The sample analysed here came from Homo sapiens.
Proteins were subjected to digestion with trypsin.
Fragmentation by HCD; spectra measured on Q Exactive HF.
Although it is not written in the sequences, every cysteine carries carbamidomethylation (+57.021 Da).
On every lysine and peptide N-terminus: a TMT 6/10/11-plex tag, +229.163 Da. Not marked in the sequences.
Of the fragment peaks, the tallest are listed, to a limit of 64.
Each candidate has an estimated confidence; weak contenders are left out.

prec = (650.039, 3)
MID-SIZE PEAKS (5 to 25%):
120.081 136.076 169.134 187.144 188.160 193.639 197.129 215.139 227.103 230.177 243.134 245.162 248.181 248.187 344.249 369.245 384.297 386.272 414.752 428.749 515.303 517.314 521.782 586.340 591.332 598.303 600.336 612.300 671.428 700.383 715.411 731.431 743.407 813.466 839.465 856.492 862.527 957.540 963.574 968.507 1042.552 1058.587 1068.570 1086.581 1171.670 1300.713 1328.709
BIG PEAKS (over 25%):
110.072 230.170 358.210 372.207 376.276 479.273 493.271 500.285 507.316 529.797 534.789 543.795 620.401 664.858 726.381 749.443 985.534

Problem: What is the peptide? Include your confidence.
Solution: RMPELETLEIMK (prob. 99%)

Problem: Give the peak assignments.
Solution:
376.276  y1
507.316  y2
620.401  y3
749.443  y4
862.527  y5
963.574  y6
386.272  b1
193.639  b1²⁺
517.314  b2
743.407  b4
372.207  b4²⁺
856.492  b5
428.749  b5²⁺
985.534  b6
493.271  b6²⁺
1086.581  b7
543.795  b7²⁺
600.336  b8²⁺
1328.709  b9
664.858  b9²⁺
731.431  y4-H2O
500.285  b2-NH3
726.381  b4-NH3
839.465  b5-NH3
968.507  b6-NH3
1068.570  b7-H2O
534.789  b7-H2O²⁺
591.332  b8-H2O²⁺
715.411  a4
957.540  a6
1058.587  a7
1300.713  a9
187.144  int TL-CO
197.129  int TL-H2O
215.139  int TL
227.103  int PE
243.134  int EL
230.170  cleaved tag

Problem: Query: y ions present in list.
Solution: y1, y2, y3, y4, y5 and y6.

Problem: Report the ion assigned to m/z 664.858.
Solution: The signal at m/z 664.858 corresponds to b9²⁺, namely the first 9 residues (RMPELETLE), charge 2+.

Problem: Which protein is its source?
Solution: Pyruvate dehydrogenase phosphatase regulatory subunit, mitochondrial (PDPR, Q8NCN5), residues 342 to 353.

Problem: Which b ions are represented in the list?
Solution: b1, b2, b4, b5, b6, b7, b8 and b9.